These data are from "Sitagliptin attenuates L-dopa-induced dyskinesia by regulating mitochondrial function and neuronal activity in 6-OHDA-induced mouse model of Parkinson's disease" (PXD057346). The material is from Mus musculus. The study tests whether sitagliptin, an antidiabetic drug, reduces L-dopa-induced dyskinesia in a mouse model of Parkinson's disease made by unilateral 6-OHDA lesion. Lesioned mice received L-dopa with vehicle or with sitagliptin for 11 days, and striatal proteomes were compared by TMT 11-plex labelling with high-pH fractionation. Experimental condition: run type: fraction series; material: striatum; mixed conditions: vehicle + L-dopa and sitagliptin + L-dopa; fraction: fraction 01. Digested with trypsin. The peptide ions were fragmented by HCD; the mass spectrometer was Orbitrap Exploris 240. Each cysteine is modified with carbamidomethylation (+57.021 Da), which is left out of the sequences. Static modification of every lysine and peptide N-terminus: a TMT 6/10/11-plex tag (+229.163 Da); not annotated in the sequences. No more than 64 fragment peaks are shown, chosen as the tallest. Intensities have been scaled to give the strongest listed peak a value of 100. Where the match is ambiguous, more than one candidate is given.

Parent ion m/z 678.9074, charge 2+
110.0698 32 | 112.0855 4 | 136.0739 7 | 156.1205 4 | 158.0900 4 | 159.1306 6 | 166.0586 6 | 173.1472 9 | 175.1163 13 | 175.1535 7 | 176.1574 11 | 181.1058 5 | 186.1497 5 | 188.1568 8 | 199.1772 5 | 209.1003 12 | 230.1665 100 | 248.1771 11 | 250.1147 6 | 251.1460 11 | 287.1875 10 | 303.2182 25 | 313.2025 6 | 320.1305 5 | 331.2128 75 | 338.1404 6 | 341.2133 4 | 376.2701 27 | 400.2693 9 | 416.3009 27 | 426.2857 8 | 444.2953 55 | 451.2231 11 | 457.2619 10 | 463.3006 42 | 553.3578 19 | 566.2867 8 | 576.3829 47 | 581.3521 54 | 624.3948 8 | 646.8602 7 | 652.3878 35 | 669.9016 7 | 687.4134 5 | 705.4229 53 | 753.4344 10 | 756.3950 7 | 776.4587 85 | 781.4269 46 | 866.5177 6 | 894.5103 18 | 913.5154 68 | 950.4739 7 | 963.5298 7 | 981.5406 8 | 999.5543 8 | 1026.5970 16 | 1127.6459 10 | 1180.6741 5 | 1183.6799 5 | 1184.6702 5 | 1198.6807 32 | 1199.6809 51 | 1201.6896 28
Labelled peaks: 110.0698: H immonium, 181.1058: internal HA-CO, 209.1003: internal HA, 230.1665: intact tag, 251.1460: internal IH, 303.2182: a(1), 320.1305: internal HAE-H2O, 331.2128: b(1), 338.1404: internal HAE, 376.2701: y(1), 416.3009: a(2), 426.2857: b(2)-H2O, 444.2953: b(2), 451.2231: internal IHAE, 457.2619: y(6)++, 463.3006: y(2), 553.3578: a(3), 576.3829: y(3), 581.3521: b(3), 624.3948: a(4), 652.3878: b(4), 669.9016: prec-H2O++, 687.4134: y(4)-H2O, 705.4229: y(4), 753.4344: a(5), 776.4587: y(5), 781.4269: b(5), 866.5177: a(6), 894.5103: b(6), 913.5154: y(6), 963.5298: b(7)-H2O, 981.5406: b(7), 1026.5970: y(7)
Best match: TIHAELSK [firm, 99%]
Chemical formula: C55[13C]8H107N13[15N]2O17
Precursor mass error: -13.0 ppm
Matched intensity: 75%
Backbone bonds with an ion: 7 of 7
Protein match: Peptidyl-prolyl cis-trans isomerase FKBP8 (Fkbp8, O35465)
Location: 331-338
Neutral mass: 1355.800 Da